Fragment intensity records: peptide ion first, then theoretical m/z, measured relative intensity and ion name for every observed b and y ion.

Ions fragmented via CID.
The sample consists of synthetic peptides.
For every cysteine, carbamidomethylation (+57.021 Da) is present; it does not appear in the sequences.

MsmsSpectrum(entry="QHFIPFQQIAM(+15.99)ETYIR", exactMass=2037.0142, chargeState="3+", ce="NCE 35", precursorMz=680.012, peaks=[(207.100, 0.01, "b3++"), (226.137, 0.01, "y3++"), (266.125, 0.02, "b2"), (288.203, 0.16, "y2"), (312.169, 0.02, "b5++"), (341.182, 0.02, "y5++"), (413.193, 0.04, "b3"), (414.700, 0.07, "y6++"), (449.732, 0.29, "b7++"), (450.218, 0.29, "y7++"), (451.266, 0.44, "y3"), (506.760, 0.16, "y8++"), (513.761, 0.46, "b8++"), (526.277, 0.27, "b4"), (552.314, 0.27, "y4"), (570.303, 0.92, "b9++"), (570.790, 0.92, "y9++"), (605.822, 0.39, "b10++"), (623.330, 0.17, "b5"), (634.819, 0.18, "y10++"), (681.357, 0.01, "y5"), (708.353, 0.01, "y11++"), (743.861, 0.24, "b12++"), (756.879, 0.74, "y12++"), (770.398, 0.09, "b6"), (794.385, 0.58, "b13++"), (813.421, 0.03, "y13++"), (828.392, 0.34, "y6"), (875.917, 0.27, "b14++"), (886.956, 0.04, "y14++"), (898.457, 0.12, "b7"), (899.429, 1.00, "y7"), (932.459, 0.66, "b15++"), (955.485, 0.01, "y15++"), (1012.513, 0.27, "y8"), (1026.516, 0.14, "b8"), (1139.600, 0.09, "b9"), (1140.572, 0.13, "y9"), (1210.637, 0.03, "b10")])

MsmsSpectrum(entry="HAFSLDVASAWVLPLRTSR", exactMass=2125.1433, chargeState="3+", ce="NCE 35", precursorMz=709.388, peaks=[(209.103, 0.03, "b2"), (222.106, 0.01, "b4++"), (260.154, 0.01, "y4++"), (262.151, 0.01, "y2"), (336.161, 0.01, "b6++"), (356.172, 0.01, "b3"), (363.199, 0.01, "y3"), (365.222, 0.01, "y6++"), (385.695, 0.01, "b7++"), (421.214, 0.01, "b8++"), (443.204, 0.01, "b4"), (471.298, 0.01, "y8++"), (500.248, 0.01, "b10++"), (519.300, 0.01, "y4"), (556.288, 0.02, "b5"), (564.338, 0.01, "y9++"), (593.288, 0.01, "b11++"), (632.384, 0.01, "y5"), (642.822, 0.06, "b12++"), (643.372, 0.06, "y11++"), (671.315, 0.06, "b6"), (678.891, 0.09, "y12++"), (699.364, 0.03, "b13++"), (728.425, 0.13, "y13++"), (729.437, 0.02, "y6"), (747.891, 0.01, "b14++"), (770.383, 0.02, "b7"), (785.939, 0.12, "y14++"), (804.433, 0.02, "b15++"), (841.420, 0.01, "b8"), (842.481, 0.11, "y15++"), (842.521, 0.11, "y7"), (882.483, 0.02, "b16++"), (885.997, 0.39, "y16++"), (928.452, 0.02, "b9"), (941.589, 0.04, "y8"), (959.531, 1.00, "y17++"), (976.523, 0.01, "b18++"), (995.049, 0.34, "y18++"), (1127.668, 0.01, "y9"), (1185.569, 0.01, "b11"), (1198.705, 0.01, "y10"), (1284.637, 0.01, "b12"), (1285.738, 0.01, "y11"), (1397.721, 0.01, "b13")])

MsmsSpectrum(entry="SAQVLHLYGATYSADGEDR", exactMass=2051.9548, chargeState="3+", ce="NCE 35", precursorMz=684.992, peaks=[(210.098, 0.01, "y3++"), (287.135, 0.02, "b3"), (290.146, 0.07, "y2"), (296.122, 0.01, "y5++"), (331.641, 0.04, "y6++"), (375.157, 0.13, "y7++"), (375.219, 0.13, "b7++"), (386.203, 0.03, "b4"), (419.188, 0.10, "y3"), (456.688, 0.41, "y8++"), (456.751, 0.41, "b8++"), (476.210, 0.30, "y4"), (485.261, 0.06, "b9++"), (499.287, 0.07, "b5"), (507.212, 0.22, "y9++"), (520.780, 0.20, "b10++"), (542.731, 0.05, "y10++"), (571.241, 0.59, "y11++"), (571.304, 0.59, "b11++"), (591.237, 0.75, "y5"), (636.346, 0.18, "b6"), (652.773, 0.39, "y12++"), (652.835, 0.39, "b12++"), (662.274, 1.00, "y6"), (696.351, 0.22, "b13++"), (709.315, 0.07, "y13++"), (731.870, 0.33, "b14++"), (749.306, 0.95, "y7"), (749.430, 0.95, "b7"), (789.383, 0.26, "b15++"), (817.894, 0.28, "b16++"), (834.387, 0.05, "y15++"), (882.415, 0.16, "b17++"), (912.369, 0.53, "y8"), (912.494, 0.53, "b8"), (939.929, 0.06, "b18++"), (947.950, 0.07, "y17++"), (969.515, 0.08, "b9"), (983.469, 0.02, "y18++"), (1013.417, 0.11, "y9"), (1040.552, 0.24, "b10"), (1084.454, 0.01, "y10"), (1141.476, 0.18, "y11"), (1141.600, 0.18, "b11"), (1304.539, 0.01, "y12"), (1304.663, 0.01, "b12"), (1417.623, 0.01, "y13")])

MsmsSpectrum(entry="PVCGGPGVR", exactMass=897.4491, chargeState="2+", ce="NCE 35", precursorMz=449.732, peaks=[(175.119, 0.02, "y1"), (197.128, 0.19, "b2"), (214.634, 0.01, "y4++"), (243.145, 0.01, "y5++"), (274.187, 0.01, "y2"), (331.209, 0.01, "y3"), (351.671, 0.11, "y7++"), (357.159, 0.15, "b3"), (401.205, 0.05, "y8++"), (414.181, 0.02, "b4"), (428.262, 0.05, "y4"), (471.202, 0.02, "b5"), (485.283, 0.05, "y5"), (542.305, 0.29, "y6"), (568.255, 0.01, "b6"), (625.276, 0.01, "b7"), (702.335, 1.00, "y7"), (724.345, 0.02, "b8"), (801.404, 0.07, "y8")])